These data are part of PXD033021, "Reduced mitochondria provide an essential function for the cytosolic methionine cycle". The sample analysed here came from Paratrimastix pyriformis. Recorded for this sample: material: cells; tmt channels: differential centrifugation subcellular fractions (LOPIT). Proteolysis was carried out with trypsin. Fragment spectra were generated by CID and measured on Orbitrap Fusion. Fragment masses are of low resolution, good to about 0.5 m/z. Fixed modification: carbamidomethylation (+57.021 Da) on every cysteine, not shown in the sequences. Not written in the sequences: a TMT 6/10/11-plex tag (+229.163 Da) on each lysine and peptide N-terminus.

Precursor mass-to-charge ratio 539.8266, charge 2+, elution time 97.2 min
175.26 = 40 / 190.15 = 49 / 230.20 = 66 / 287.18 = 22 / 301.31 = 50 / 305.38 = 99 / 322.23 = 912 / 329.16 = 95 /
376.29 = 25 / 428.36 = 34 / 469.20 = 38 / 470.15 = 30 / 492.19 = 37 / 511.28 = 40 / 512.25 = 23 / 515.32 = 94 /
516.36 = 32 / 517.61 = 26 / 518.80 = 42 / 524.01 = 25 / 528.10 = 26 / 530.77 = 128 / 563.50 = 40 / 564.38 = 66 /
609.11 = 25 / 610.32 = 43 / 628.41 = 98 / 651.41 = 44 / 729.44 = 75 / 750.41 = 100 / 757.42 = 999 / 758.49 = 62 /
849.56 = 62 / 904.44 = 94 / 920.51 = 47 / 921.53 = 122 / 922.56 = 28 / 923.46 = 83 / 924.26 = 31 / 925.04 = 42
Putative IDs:
- VVSLEFR, probability 99%
Precursor mass error: +0.1 ppm
Share of listed intensity explained: 74%
Backbone bonds with an ion: 6 of 6
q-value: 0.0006
Source protein: Hercynylcysteine sulfoxide lyase (PAPYR_1008, A0ABQ8UU57)
Position in protein: 253-259
Precursor neutral mass: 1077.639 Da
Specificity: one end was not made by the enzyme
Fragment annotation:
175.26 = 40 = y1 / 190.15 = 49 = ? / 230.20 = 66 = ? / 287.18 = 22 = ? / 301.31 = 50 = a1 / 305.38 = 99 = ? / 322.23 = 912 = y2 / 329.16 = 95 = b1 /
376.29 = 25 = ? / 428.36 = 34 = b2 / 469.20 = 38 = ? / 470.15 = 30 = ? / 492.19 = 37 = ? / 511.28 = 40 = ? / 512.25 = 23 = ? / 515.32 = 94 = b3 /
516.36 = 32 = b3 M+1 / 517.61 = 26 = ? / 518.80 = 42 = ? / 524.01 = 25 = ? / 528.10 = 26 = ? / 530.77 = 128 = parent-H2O++ / 563.50 = 40 = ? / 564.38 = 66 = y4 /
609.11 = 25 = ? / 610.32 = 43 = b4-H2O / 628.41 = 98 = b4 / 651.41 = 44 = y5 / 729.44 = 75 = a5 / 750.41 = 100 = y6 / 757.42 = 999 = b5 / 758.49 = 62 = b5 M+1 /
849.56 = 62 = ? / 904.44 = 94 = b6 / 920.51 = 47 = ? / 921.53 = 122 = ? / 922.56 = 28 = ? / 923.46 = 83 = ? / 924.26 = 31 = ? / 925.04 = 42 = ?